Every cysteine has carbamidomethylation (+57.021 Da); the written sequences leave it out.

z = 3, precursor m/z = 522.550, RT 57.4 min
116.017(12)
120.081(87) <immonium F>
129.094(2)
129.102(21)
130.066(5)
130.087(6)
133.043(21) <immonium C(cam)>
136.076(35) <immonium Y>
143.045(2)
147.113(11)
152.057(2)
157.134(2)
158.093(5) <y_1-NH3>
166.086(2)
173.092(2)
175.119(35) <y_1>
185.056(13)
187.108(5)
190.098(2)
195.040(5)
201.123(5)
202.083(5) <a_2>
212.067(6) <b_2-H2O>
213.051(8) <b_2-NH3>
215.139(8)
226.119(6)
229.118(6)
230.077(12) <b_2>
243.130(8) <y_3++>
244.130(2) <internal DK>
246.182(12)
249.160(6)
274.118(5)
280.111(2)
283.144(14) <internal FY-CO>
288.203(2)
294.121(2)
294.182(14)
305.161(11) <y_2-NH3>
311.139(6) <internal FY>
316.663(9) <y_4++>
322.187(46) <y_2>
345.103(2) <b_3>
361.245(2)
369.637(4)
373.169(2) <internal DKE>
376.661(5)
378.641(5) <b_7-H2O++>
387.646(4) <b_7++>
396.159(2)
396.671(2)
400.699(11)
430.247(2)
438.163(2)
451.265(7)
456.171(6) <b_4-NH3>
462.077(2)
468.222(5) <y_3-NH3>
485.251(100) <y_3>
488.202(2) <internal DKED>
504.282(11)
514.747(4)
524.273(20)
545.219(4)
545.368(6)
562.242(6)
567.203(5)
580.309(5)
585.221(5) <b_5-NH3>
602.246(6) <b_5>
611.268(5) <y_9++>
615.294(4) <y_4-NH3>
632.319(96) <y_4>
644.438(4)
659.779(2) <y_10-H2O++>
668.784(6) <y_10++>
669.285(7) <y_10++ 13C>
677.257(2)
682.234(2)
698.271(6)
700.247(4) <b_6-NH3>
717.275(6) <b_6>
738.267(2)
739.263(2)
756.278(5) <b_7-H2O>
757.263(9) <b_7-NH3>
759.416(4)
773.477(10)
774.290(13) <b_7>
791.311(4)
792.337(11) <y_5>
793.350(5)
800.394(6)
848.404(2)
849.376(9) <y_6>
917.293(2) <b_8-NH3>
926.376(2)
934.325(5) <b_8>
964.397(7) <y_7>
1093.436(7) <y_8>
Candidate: DNDKEDGCFYFR (prob. 99%)
Mods: only the fixed ones | Molecular formula: C67H92N18O24S | Calculated monoisotopic mass: 1564.6253 Da | Intensity explained: 67% | Bond coverage: 10 of 11 | Protein: Structural maintenance of chromosomes flexible hinge domain-containing protein 1 (SMCHD1, A6NHR9) | Residues: 1438-1449 | Organism: Homo sapiens | Neutral mass: 1564.628 Da | Residues whose order the peaks leave open: D1-N2

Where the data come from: In terms of species, the sample is from Homo sapiens. The sample: material: peripheral blood mononuclear cell nuclear extract; treatment: none (nuclear proteome); extract: nuclear extract, FASP digest; method: label-free, SAX fractionation; fraction: SAX pH 3. Digestion: trypsin. Peptide fragmentation: HCD.